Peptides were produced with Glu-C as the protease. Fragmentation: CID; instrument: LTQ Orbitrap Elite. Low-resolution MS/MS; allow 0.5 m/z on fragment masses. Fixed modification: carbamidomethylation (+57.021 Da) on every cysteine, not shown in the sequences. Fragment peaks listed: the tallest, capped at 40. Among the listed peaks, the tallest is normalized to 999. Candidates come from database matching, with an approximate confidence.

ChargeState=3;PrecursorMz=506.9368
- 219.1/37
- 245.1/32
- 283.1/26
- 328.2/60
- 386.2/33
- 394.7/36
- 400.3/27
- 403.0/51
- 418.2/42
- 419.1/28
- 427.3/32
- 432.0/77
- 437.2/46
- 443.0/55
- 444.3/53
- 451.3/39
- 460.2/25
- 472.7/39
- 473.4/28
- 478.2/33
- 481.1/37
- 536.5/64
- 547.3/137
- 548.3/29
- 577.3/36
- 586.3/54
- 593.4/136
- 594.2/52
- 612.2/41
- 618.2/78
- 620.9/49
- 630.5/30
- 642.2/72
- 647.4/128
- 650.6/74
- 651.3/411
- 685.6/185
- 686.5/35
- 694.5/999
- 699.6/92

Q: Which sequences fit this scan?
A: MSDNALRLASAKLE
Reliability: high, 99%

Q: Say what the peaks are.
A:
460.2  y4
547.3  y5
618.2  y6
444.3  y8++
536.5  y10++
593.4  y11++
651.3  y12++
694.5  y13++
219.1  b2
685.6  y13-H2O++
548.3  y5 isotope

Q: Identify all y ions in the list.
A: y4, y5, y6, y8, y10, y11, y12 and y13.

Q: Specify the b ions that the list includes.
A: b2.

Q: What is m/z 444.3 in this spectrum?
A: The ion observed at m/z 444.3 is y8++. It represents the last 8 residues (RLASAKLE), charge 2+.